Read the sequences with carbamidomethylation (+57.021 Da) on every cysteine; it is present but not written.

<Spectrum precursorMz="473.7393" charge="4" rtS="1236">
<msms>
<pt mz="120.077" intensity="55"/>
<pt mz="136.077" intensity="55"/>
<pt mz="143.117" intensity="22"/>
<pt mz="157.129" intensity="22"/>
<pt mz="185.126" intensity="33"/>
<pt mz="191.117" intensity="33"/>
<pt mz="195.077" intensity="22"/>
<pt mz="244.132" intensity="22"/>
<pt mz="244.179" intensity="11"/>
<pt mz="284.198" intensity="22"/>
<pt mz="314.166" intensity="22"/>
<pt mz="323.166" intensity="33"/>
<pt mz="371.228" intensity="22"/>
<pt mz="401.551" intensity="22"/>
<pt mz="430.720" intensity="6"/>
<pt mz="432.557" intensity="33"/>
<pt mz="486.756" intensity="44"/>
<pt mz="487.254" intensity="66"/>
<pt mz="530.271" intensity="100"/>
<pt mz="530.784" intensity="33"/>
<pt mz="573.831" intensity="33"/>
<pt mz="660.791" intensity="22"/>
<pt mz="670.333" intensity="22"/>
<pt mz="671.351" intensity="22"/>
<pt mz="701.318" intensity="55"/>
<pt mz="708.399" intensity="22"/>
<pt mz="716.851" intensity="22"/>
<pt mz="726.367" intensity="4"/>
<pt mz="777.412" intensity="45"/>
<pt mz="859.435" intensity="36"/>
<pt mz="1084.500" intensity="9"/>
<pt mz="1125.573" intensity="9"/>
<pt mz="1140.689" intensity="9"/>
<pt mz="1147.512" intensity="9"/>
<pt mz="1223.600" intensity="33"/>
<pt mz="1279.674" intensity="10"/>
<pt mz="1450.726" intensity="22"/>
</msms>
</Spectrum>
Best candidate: AIEELNYSLVDGRPCR (strong)
Modifications: only the fixed ones; Calculated mass: 1890.9258 Da; Error: +1.2 ppm; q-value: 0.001
Peak assignments:
136.077 → Imm-Y
185.126 → b2
314.166 → b3
323.166 → y5(2+)
486.756 → y8(2+)
530.271 → y9(2+)
670.333 → b6
716.851 → y12-NH3(2+)
859.435 → y7

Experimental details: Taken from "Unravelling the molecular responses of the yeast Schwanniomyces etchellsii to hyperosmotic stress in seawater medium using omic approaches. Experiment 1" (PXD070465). The peptides come from proteins digested with trypsin. Data acquired on TripleTOF 6600+.